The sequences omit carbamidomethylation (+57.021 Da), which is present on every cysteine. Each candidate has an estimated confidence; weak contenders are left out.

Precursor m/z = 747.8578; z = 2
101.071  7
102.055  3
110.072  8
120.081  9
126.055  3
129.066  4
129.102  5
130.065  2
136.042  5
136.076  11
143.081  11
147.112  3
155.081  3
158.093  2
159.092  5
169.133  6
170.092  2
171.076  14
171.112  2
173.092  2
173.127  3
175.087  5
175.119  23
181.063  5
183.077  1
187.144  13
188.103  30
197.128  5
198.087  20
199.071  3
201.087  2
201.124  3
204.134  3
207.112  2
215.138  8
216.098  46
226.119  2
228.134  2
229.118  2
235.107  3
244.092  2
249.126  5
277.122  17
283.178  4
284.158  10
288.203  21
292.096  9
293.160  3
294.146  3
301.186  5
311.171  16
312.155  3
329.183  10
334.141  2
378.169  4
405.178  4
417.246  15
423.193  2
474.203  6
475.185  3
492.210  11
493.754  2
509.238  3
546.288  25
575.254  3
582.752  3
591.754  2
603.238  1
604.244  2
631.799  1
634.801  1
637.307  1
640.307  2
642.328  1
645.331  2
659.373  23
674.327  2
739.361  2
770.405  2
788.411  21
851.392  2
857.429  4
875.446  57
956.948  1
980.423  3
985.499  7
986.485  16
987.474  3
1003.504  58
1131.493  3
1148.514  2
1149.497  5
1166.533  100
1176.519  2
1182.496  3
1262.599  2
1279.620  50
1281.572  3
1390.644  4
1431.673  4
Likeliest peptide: NTLM[Dioxidation]QSEIEELR (very likely, 90%)
Molecular formula: C60H103N17O25S
Calculated mass: 1493.7032 Da
Precursor error: -1.4 ppm
Share of listed intensity explained: 76%
Cleavages seen: 10 of 11
Observed mass: 1493.701 Da
What each peak is: y9 at 1166.533, y8 at 1003.504, y7 at 875.446, y10 at 1279.620, b2 at 216.098, a2 at 188.103, y4 at 546.288, y1 at 175.119, y5 at 659.373, y2 at 288.203, y6 at 788.411, b2-H2O at 198.087, int LM[Dioxidation] at 277.122, y8-NH3 at 986.485, b3-H2O at 311.171, y3 at 417.246, int TL-CO at 187.144, b4 at 492.210, b3 at 329.183, int M[Dioxidation]Q at 292.096, int TL at 215.138, y8-H2O at 985.499, imm Q at 101.071, b4-H2O at 474.203, int LM[Dioxidation]-CO at 249.126, int TL-H2O at 197.128, a3 at 301.186, int LM[Dioxidation]Q at 405.178, int TLM[Dioxidation] at 378.169, y7-H2O at 857.429, y9-NH3^2 at 575.254, b2-NH3 at 199.071, b3-NH3 at 312.155, b4-NH3 at 475.185, imm E at 102.055, y9-H2O at 1148.514, y1-NH3 at 158.093, y6-H2O at 770.405, y10^2 at 640.307, y10-NH3 at 1262.599, b5-NH3 at 603.238, y10-NH3^2 at 631.799

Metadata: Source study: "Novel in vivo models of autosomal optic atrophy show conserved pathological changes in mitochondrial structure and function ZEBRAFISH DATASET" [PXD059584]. The sample originates from Danio rerio. Conditions of this sample: material: larval heads. Digestion: trypsin. Note that the instrument was Q Exactive. These are deconvoluted peaks, so an ion of higher charge, the precursor included, can appear at its 1+ m/z.